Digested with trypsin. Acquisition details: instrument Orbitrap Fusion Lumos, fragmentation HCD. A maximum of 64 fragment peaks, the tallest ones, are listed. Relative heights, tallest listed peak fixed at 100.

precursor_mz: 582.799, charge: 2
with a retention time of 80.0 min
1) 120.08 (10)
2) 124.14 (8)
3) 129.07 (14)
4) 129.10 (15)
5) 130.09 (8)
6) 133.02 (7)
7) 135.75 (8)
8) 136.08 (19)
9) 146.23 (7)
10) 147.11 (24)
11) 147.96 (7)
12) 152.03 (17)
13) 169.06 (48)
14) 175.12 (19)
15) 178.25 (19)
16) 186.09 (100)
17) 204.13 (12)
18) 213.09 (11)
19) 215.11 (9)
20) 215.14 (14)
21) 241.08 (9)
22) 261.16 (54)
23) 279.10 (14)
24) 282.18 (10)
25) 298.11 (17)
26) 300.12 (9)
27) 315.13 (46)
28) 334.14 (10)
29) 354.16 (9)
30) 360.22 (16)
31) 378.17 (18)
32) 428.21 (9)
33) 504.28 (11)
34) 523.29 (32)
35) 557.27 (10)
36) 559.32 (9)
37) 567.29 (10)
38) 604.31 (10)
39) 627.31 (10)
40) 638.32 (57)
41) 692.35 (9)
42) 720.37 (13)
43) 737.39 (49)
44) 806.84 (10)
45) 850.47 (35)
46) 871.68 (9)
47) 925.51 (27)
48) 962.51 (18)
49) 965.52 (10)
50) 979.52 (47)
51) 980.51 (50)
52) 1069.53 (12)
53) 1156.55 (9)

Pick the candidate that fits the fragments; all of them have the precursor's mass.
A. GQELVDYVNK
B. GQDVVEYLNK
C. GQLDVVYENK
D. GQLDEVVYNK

(A)

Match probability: 0.99
Fragment annotation: 129.10 -> y1-H2O, 130.09 -> y1-NH3, 136.08 -> Y immonium, 147.11 -> y1, 169.06 -> b2-NH3, 186.09 -> b2, 215.11 -> internal-VD, 261.16 -> y2, 279.10 -> internal-DY, 298.11 -> b3-NH3, 315.13 -> b3, 360.22 -> y3, 378.17 -> internal-VDY, 428.21 -> b4, 523.29 -> y4, 638.32 -> y5, 720.37 -> y6-NH3, 737.39 -> y6, 850.47 -> y7, 979.52 -> y8, 980.51 -> y8 iso1